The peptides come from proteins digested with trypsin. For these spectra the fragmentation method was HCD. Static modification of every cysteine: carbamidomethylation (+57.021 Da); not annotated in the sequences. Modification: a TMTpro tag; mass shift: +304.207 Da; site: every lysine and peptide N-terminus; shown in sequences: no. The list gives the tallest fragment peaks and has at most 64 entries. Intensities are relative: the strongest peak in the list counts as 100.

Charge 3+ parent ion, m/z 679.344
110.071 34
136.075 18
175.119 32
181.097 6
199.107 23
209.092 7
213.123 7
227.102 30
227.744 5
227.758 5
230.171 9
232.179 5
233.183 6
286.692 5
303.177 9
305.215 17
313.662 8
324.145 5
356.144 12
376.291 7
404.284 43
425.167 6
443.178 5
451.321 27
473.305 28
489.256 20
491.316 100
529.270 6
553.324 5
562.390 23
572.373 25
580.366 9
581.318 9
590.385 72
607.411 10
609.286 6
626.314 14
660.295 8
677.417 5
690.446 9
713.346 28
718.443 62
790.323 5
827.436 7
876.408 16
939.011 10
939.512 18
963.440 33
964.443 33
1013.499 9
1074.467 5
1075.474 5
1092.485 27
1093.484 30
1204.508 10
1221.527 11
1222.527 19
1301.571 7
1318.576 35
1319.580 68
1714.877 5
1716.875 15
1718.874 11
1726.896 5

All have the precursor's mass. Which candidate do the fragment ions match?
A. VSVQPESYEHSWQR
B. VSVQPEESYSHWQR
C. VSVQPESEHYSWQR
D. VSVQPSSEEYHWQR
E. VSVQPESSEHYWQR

VSVQPEESYSHWQR, labeled B. b and y ions matched to peaks: 11 for A, 15 for B, 11 for C, 11 for D and 10 for E.

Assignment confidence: 99%
Annotation: 110.071 is immonium H, 136.075 is immonium Y, 175.119 is y1, 199.107 is internal PE-CO, 209.092 is internal PE-H2O, 227.102 is internal PE, 303.177 is y2, 305.215 is cleaved tag, 313.662 is y4^2, 324.145 is internal HW, 356.144 is internal PEE, 376.291 is a1, 404.284 is b1, 443.178 is internal PEES, 473.305 is b2-H2O, 489.256 is y3, 491.316 is b2, 562.390 is a3, 572.373 is b3-H2O, 590.385 is b3, 609.286 is y4-NH3, 626.314 is y4, 690.446 is a4, 713.346 is y5, 718.443 is b4, 876.408 is y6, 963.440 is y7, 964.443 is y7 M+1, 1074.467 is y8-H2O, 1075.474 is y8-H2O M+1, 1092.485 is y8, 1093.484 is y8 M+1, 1204.508 is y9-NH3, 1221.527 is y9, 1318.576 is y10